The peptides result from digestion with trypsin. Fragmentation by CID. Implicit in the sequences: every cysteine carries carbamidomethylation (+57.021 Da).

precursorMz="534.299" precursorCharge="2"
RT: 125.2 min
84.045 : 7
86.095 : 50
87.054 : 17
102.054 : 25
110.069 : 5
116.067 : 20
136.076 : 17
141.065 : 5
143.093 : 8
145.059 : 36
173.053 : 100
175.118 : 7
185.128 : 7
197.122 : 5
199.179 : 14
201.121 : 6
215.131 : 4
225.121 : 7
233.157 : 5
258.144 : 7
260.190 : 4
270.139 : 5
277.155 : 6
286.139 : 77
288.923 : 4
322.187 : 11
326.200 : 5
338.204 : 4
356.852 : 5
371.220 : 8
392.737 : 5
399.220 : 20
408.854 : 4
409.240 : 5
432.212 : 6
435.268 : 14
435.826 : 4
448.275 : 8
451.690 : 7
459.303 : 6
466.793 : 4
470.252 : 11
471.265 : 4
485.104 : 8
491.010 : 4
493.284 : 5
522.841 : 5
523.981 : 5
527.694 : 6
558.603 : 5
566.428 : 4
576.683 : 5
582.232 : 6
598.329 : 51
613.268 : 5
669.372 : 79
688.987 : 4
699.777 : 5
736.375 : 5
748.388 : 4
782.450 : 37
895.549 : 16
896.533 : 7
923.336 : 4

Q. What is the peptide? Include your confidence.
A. (carb)-ELLAYLFR
Chance of being right: 0.90

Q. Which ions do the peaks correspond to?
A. 84.05 Imm-E-H2O, 86.10 Imm-L/I, 102.05 Imm-E, 136.08 Imm-Y, 145.06 a1, 173.05 b1, 175.12 y1, 185.13 internal LA, 258.14 a2, 277.16 internal YL, 286.14 b2, 322.19 y2, 371.22 a3, 399.22 b3, 435.27 y3, 448.28 y7^2, 470.25 b4, 598.33 y4, 669.37 y5, 782.45 y6, 895.55 y7

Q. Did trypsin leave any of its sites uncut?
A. No missed sites.

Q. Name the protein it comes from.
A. proline dehydrogenase (yusM, I3R1E5), residues 184 to 191.